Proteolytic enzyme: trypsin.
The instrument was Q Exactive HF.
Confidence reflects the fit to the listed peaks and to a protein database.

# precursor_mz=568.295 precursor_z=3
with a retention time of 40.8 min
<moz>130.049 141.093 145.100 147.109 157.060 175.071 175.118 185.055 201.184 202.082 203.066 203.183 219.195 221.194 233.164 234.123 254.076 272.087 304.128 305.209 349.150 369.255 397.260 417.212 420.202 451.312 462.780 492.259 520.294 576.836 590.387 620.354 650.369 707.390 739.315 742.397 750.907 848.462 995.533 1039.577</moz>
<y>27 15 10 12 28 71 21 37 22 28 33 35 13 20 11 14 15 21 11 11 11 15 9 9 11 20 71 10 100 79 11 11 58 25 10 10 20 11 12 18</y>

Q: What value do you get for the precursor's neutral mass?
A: From (m/z − 1.00728) × 3 we get 1701.863 Da.

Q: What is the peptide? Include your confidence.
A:
1. DSSNFIDMSVRK[+304.2054] [very high, 99%]

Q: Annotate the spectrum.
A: {"a2": 175.071, "b2-H2O": 185.055, "SN internal": 202.082, "b2": 203.066, "b3-H2O": 272.087, "cleaved tag": 305.209, "SNF internal": 349.150, "y4++": 397.260, "y1": 451.312, "y5++": 462.780, "y6++": 520.294, "y7++": 576.836, "y2-NH3": 590.387, "y8++": 650.369, "y9++": 707.390, "y10-NH3++": 742.397, "y10++": 750.907, "y6": 1039.577}

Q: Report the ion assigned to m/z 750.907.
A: The peak at m/z 750.907 comes from y10++, that is, the last 10 residues (SNFIDMSVRK), charge 2+.

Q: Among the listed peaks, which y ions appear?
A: y1, y4, y5, y6, y7, y8, y9 and y10.

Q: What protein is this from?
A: ATP synthase delta chain, chloroplastic (LOC123145464, A0A3B6QKZ9), residues 221 to 232; it is shared, with other genes numbering 2.